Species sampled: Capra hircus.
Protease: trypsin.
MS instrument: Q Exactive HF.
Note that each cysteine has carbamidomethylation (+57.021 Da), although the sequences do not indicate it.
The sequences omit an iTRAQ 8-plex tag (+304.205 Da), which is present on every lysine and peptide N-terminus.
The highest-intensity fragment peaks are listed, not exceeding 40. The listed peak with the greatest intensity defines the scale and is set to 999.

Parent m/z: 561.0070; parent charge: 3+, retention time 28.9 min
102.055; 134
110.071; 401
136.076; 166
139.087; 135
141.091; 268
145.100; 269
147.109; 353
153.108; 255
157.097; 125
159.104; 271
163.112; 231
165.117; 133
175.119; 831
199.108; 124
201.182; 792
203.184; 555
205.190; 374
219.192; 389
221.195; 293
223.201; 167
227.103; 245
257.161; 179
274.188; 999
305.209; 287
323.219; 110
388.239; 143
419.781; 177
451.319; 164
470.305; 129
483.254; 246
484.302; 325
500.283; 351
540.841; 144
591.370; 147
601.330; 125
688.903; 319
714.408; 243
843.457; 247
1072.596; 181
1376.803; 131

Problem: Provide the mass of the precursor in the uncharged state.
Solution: 1679.999 Da, the result of (m/z minus 1.00728) times 3.

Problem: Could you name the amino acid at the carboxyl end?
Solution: Arginine (R).

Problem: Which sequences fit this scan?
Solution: TKELTPEVR - 99%

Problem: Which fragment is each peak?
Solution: 274.188 is y_2 | 175.119 is y_1 | 500.283 is y_4 | 484.302 is b_3 2+ | 843.457 is y_7 | 483.254 is y_4-NH3 | 714.408 is y_6 | 257.161 is y_2-NH3 | 419.781 is b_2 2+ | 591.370 is b_5 2+ | 540.841 is b_4 2+ | 102.055 is immonium E | 601.330 is y_5

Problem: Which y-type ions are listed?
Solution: y1, y2, y4, y5, y6 and y7.

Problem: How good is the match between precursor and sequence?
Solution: m/z (calc) = 561.0083; error = -2.4 ppm.